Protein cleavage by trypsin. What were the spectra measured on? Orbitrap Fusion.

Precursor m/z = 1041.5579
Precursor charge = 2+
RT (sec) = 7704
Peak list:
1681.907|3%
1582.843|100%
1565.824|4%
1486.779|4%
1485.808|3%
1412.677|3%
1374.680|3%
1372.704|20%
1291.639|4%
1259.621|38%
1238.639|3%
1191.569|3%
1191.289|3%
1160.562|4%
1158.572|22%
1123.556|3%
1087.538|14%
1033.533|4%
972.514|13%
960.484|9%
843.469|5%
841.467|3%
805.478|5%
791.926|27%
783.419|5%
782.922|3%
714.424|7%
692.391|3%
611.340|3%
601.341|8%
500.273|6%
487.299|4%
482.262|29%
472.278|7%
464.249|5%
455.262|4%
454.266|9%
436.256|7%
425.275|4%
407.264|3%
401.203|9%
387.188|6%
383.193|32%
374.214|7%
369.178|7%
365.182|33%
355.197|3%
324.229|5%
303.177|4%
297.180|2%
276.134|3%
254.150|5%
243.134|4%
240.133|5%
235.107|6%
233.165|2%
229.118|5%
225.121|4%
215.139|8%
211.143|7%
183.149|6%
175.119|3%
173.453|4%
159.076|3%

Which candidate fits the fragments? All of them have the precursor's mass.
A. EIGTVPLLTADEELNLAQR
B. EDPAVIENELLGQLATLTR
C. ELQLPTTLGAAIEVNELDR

Answer: A

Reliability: 99%
Identified fragments: 159.076 -> int(GT) | 175.119 -> y(1) | 183.149 -> int(PL-CO) | 211.143 -> int(PL) | 215.139 -> a(2) | 225.121 -> b(2)-H2O | 243.134 -> b(2) | 303.177 -> y(2) | 324.229 -> int(PLL) | 355.197 -> int(GTVP) | 374.214 -> y(3) | 383.193 -> b(4)-H2O | 401.203 -> b(4) | 425.275 -> int(PLLT) | 472.278 -> a(5) | 482.262 -> b(5)-H2O | 487.299 -> y(4) | 500.273 -> b(5) | 601.341 -> y(5) | 611.340 -> int(PLLTAD) | 692.391 -> b(7)-H2O | 714.424 -> y(6) | 782.922 -> y(14)-H2O^2+ | 783.419 -> y(14)-NH3^2+ | 791.926 -> y(14)^2+ | 805.478 -> b(8)-H2O | 841.467 -> y(15)^2+ | 843.469 -> y(7) | 972.514 -> y(8) | 1087.538 -> y(9) | 1158.572 -> y(10) | 1259.621 -> y(11) | 1372.704 -> y(12) | 1565.824 -> y(14)-NH3 | 1582.843 -> y(14) | 1681.907 -> y(15)